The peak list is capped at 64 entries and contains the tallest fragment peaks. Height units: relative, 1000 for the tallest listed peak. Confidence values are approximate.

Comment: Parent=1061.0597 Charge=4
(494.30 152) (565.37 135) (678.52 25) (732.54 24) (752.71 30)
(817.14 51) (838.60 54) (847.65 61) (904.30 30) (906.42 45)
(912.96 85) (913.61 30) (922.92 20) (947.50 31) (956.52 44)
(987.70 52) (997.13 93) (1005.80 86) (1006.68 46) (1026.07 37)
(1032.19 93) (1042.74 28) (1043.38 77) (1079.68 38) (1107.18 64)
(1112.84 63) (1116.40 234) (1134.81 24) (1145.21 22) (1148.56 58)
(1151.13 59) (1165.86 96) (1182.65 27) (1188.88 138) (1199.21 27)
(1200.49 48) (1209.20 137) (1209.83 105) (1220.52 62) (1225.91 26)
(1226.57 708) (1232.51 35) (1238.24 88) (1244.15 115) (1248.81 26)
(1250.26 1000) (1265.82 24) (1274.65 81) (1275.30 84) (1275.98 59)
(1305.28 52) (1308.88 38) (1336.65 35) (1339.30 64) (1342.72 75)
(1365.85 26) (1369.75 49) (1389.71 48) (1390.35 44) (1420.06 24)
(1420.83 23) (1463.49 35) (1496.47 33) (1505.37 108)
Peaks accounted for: {"494.30": "y4+", "565.37": "y5+", "678.52": "y6+", "906.42": "y8+", "912.96": "b17++", "956.52": "b18++", "997.13": "b19-H2O++", "1005.80": "y9+ or b19++", "1032.19": "y28+++", "1116.40": "y20++", "1134.81": "b21++", "1148.56": "b11+", "1165.86": "y21++", "1188.88": "b33+++", "1199.21": "b22++", "1209.20": "y22++", "1226.57": "b34+++", "1238.24": "y34+++", "1248.81": "b23++", "1250.26": "b35+++", "1274.65": "y23++", "1305.28": "b24++", "1339.30": "y24++", "1369.75": "b25++", "1389.71": "y25++", "1463.49": "y26++", "1505.37": "b28++"}
Interpretation: TDTVLPIHAEAPAFTEMSVEQEVLETGIKVVDLLAPYSK
Assignment confidence: 99%
Alternative assignments: none in contention
Elemental formula: C191H306N44O62S
Precursor error: +5.5 ppm
Share of listed intensity explained: 69%
Bonds covered: 19 of 38
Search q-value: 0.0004
Precursor neutral mass: 4240.210 Da
Order not shown by the fragments: T1-L5, P6-A11, P12-A13, E20-Q21, T26-I28, K29-V31, D32-L33, P36-K39

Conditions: The biological source of the sample is Magallana gigas. Recorded for this sample: material: gill mitochondria. The peptides result from digestion with trypsin. Fragmented using CID. Fragment masses are of low resolution, good to about 0.5 m/z.